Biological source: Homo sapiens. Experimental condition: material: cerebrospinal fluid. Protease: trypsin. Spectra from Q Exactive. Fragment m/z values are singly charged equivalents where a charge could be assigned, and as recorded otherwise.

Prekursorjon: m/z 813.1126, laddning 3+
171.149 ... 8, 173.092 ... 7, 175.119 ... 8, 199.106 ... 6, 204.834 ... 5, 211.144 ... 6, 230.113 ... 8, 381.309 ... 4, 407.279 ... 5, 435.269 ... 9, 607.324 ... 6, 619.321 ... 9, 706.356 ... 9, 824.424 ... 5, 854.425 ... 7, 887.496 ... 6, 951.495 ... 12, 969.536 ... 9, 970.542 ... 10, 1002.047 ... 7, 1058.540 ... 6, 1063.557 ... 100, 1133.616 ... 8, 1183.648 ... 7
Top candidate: VVVHILDQNDLKPLFSPPSYR
Estimated confidence: high
Lower-ranked matches: none
Mods: none; Chemical formula: C113H177N29O31; Precursor mass error: -0.2 ppm; From protein: Protocadherin Fat 2 (FAT2, Q9NYQ8); Location: 134-154; Organism: Homo sapiens; Precursor neutral mass: 2436.316 Da; Residues the ladder does not order: V1-H4, I5-D10, L11-K12, P13-F15, P17-Y20
Matched peaks: 171.149 = a2; 175.119 = y1; 211.144 = int PL; 407.279 = a4; 435.269 = b4; 619.321 = y5; 706.356 = y6; 887.496 = b8-NH3; 1002.047 = y17²⁺; 1063.557 = y9; 1133.616 = b10